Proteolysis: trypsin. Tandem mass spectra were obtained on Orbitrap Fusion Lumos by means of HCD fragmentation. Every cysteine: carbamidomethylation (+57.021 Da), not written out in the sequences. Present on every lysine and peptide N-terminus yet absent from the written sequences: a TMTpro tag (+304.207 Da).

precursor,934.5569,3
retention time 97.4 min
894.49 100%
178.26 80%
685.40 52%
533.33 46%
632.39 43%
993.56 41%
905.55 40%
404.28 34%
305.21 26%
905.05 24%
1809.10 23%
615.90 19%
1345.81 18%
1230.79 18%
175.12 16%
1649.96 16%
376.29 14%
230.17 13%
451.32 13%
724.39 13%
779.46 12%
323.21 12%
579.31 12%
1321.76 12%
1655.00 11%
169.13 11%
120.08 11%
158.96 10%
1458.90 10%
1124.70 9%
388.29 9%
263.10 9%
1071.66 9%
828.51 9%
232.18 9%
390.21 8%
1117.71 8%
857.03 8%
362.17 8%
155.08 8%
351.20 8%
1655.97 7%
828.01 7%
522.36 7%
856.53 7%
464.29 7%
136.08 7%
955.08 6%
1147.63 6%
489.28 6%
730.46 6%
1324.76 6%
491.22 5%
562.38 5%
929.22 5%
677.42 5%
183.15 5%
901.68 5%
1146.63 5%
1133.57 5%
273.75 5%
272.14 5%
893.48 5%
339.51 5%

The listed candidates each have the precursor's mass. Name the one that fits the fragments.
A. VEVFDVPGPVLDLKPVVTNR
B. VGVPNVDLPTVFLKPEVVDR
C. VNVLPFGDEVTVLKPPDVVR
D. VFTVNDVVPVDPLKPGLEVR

VEVFDVPGPVLDLKPVVTNR, labeled A. Compare the matched b and y ions: 21 for A, 3 for B, 5 for C and 2 for D.

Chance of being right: 99%
Identified fragments: 120.08 imm(F), 155.08 internal PG, 175.12 y1, 263.10 internal FD, 272.14 y2-NH3, 305.21 intact tag, 351.20 internal VPGP, 362.17 internal VFD, 376.29 a1, 390.21 y3, 404.28 b1, 464.29 internal PGPVL, 489.28 y4, 491.22 internal EVFD, 533.33 b2, 579.31 internal PGPVLD, 615.90 y8++, 632.39 b3, 685.40 y6, 779.46 b4, 828.01 y12++, 828.51 y12++ isotope, 856.53 y13++, 857.03 y13++ isotope, 894.49 b5, 905.05 y14++, 905.55 y14++ isotope, 993.56 b6, 1117.71 y7, 1147.63 b8, 1230.79 y8, 1345.81 y9, 1458.90 y10, 1655.00 y12, 1809.10 y14